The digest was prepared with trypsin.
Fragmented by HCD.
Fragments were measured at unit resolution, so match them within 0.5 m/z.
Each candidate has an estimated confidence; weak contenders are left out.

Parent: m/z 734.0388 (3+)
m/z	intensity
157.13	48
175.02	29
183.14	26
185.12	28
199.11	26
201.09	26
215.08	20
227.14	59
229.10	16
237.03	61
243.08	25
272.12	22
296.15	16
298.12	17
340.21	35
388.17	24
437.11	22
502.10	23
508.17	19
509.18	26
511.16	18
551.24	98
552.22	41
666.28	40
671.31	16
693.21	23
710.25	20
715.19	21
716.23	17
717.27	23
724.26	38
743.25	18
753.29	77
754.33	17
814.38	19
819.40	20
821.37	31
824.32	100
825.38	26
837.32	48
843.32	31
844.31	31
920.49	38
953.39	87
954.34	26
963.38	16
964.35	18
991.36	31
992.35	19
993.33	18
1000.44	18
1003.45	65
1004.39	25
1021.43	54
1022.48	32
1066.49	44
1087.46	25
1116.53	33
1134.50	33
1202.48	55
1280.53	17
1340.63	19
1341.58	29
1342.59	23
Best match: ALQDAGHQVTILEASDYVGGR
How sure: firm
Could also be: none close
PTMs: none; Chemical formula: C94H150N28O33; Mass error: +1.2 ppm; Explained intensity: 54%; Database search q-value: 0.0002; Neutral mass: 2199.095 Da
Fragment matches: 157.13 a2 | 175.02 y1 | 185.12 b2 | 215.08 y2-NH3 | 272.12 y3-NH3 | 296.15 b3-NH3 | 388.17 y4 | 511.16 b10 2+ | 551.24 y5 | 552.22 y5 isotope | 666.28 y6 | 693.21 b7 | 724.26 b14 2+ | 753.29 y7 | 814.38 y15-NH3 2+ or y15-H2O 2+ | 821.37 b8 | 824.32 y8 | 920.49 b9 | 953.39 y9 | 954.34 y9 isotope | 1003.45 b10-H2O | 1004.39 b10-H2O isotope | 1021.43 b10 | 1022.48 b10 isotope | 1066.49 y10 | 1116.53 b11-H2O | 1134.50 b11 | 1280.53 y12